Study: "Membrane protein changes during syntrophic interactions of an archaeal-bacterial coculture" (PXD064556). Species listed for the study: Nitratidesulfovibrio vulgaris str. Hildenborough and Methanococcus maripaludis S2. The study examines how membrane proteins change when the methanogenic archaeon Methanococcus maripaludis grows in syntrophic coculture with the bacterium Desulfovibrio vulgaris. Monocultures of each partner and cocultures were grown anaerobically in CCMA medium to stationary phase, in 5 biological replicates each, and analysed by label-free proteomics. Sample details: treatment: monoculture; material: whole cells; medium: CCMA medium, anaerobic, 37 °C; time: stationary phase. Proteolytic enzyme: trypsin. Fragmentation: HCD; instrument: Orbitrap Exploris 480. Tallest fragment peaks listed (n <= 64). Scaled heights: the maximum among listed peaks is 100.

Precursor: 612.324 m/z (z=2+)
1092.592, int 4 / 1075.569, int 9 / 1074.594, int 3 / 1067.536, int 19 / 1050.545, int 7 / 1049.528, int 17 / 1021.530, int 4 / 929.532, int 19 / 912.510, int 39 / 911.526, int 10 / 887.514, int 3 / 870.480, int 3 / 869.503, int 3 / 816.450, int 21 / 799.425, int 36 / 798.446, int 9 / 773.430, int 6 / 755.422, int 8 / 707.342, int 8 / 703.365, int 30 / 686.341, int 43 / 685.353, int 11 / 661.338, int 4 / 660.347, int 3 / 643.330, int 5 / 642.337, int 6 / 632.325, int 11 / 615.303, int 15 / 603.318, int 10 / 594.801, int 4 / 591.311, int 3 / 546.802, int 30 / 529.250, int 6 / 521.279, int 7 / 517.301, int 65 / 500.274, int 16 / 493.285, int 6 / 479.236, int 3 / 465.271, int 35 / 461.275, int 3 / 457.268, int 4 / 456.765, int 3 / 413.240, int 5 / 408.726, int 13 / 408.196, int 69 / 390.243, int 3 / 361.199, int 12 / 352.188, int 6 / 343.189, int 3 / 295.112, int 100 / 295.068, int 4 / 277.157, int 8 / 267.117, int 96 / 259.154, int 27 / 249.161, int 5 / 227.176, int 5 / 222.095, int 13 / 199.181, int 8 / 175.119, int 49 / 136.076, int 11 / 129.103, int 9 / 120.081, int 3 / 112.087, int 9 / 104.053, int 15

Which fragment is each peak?
y1 +R (175.119), y3 +WR (517.301), y4 +D (632.325), y5 +A (703.365), y5^2 (352.188), y6 +I (816.450), y6^2 (408.726), y7 +L (929.532), y7^2 (465.271), y8 +Y (1092.592), y8^2 (546.802), b2 +MY (295.112), b3 +L (408.196), b4 +I (521.279), b6 +AD (707.342), b8 +WR (1049.528), y3-NH3 (500.274), y4-NH3 (615.303), y5-H2O (685.353), y5-NH3 (686.341), y6-NH3 (799.425), y7-H2O (911.526), y7-NH3 (912.510), y8-H2O (1074.594), y8-NH3 (1075.569), a2 (267.117), a4 (493.285), a8 (1021.530), parent-H2O^2 (603.318), internal-LI-CO (199.181), internal-LI (227.176), internal-YL-CO (249.161), internal-YL (277.157), internal-WR (343.189), internal-LIAD (413.240), internal-YLIA (461.275), internal-ADWR (529.250), imm. M (104.053), imm. R-NH3 (112.087), imm. Y (136.076)

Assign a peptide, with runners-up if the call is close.
MYLIADWRR
Confidence: almost certain, 99%

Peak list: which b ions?
b2, b3, b4, b6 and b8.

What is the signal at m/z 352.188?
Assignment for m/z 352.188: y5^2, i.e. the last 5 residues (ADWRR), charge 2+.